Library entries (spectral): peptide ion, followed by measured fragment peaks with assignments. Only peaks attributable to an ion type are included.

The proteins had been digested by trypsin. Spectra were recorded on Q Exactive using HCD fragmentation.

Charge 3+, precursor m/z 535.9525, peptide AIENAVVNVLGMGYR
136.076 <23> imm. Y
157.133 <24> a2
158.092 <5> y1-NH3
171.113 <6> int(AV)
175.119 <13> y1
185.128 <11> b2
186.124 <5> int(VN-CO)
193.097 <5> int(GY-CO)
214.118 <12> int(VN)
221.092 <3> int(GY)
226.082 <4> int(EN-H2O)
244.092 <5> int(EN)
285.155 <8> int(NAV)
297.119 <5> int(ENA-H2O)
313.186 <4> int(VVN)
315.129 <8> int(ENA)
321.155 <4> y2-NH3
378.176 <6> y3-NH3
395.203 <13> y3
414.198 <5> int(ENAV)
428.214 <4> b4
482.224 <4> b5-NH3
499.250 <15> b5
526.244 <11> y4
566.237 <6> y5-NH3
581.292 <6> b6-NH3
583.265 <100> y5
598.318 <13> b6
680.364 <4> b7-NH3
696.347 <45> y6
794.402 <4> b8-NH3
795.415 <8> y7
811.428 <6> b8
893.474 <4> b9-NH3
909.460 <10> y8
1008.527 <7> y9
Estimated probability: 0.99

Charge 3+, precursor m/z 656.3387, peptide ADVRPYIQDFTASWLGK
136.076 <25> imm. Y
147.113 <21> y1
159.076 <13> a2
159.091 <35> imm. W
186.124 <8> y2-H2O
187.071 <22> b2
187.107 <7> y2-NH3
204.134 <60> y2
221.128 <8> int(FT-CO)
233.128 <13> int(PY-CO)
244.092 <26> int(QD)
249.123 <8> int(FT)
256.176 <12> int(VR)
261.123 <15> int(PY)
274.118 <22> int(SW)
317.218 <50> y3
327.145 <18> int(ASW-H2O)
345.156 <13> int(ASW)
357.176 <11> int(IQD)
442.240 <31> b4
472.255 <8> b8 2+
503.297 <24> y4
516.293 <35> int(VRPY)
529.768 <8> b9 2+
567.783 <7> y10-H2O 2+
568.282 <7> y10-H2O 2+ isotope
590.329 <43> y5
617.291 <10> int(PYIQD)
661.366 <60> y6
674.362 <20> a6
702.356 <100> b6
762.413 <73> y7
787.445 <38> a7
815.439 <77> b7
909.482 <22> y8
943.499 <17> b8
944.509 <18> b8 isotope
1024.508 <32> y9
1058.524 <61> b9
1135.544 <10> y10-NH3
Estimated probability: 0.99